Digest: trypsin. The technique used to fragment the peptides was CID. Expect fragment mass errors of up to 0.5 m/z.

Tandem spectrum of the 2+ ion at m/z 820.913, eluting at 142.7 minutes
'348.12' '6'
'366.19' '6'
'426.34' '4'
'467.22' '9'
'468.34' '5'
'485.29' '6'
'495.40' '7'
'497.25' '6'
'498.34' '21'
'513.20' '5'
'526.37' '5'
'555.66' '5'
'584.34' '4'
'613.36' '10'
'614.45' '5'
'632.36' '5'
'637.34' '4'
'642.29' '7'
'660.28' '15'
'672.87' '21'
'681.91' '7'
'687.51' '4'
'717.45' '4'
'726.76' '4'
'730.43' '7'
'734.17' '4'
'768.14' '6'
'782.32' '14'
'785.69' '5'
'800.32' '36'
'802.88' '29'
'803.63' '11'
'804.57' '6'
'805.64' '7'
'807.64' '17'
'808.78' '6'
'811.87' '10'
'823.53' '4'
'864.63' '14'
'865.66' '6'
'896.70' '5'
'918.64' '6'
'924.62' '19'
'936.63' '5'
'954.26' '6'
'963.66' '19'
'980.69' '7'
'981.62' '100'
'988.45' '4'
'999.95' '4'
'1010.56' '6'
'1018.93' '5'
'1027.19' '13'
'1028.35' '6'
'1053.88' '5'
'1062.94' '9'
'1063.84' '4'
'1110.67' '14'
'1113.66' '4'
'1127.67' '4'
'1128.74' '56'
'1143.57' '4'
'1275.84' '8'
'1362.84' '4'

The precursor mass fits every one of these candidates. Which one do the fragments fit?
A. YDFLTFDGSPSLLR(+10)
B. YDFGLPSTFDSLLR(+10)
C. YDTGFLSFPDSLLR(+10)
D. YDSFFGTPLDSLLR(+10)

D fits best. b and y ions matched to peaks: 5 for A, 7 for B, 7 for C and 16 for D.

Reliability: very strong
Explained peaks: b3-H2O at 348.12, b3 at 366.19, a4 at 485.29, y4 at 498.34, b4 at 513.20, y5 at 613.36, y5 13C at 614.45, a5 at 632.36, b5-H2O at 642.29, b5 at 660.28, y12-H2O++ at 672.87, y12++ at 681.91, b6 at 717.45, b7-H2O at 800.32, parent-H2O++ at 811.87, y7 at 823.53, y8 at 924.62, y9-H2O at 963.66, y9 at 981.62, b9-H2O at 1010.56, y10-H2O at 1110.67, y10 at 1128.74, b10 at 1143.57, y11 at 1275.84, y12 at 1362.84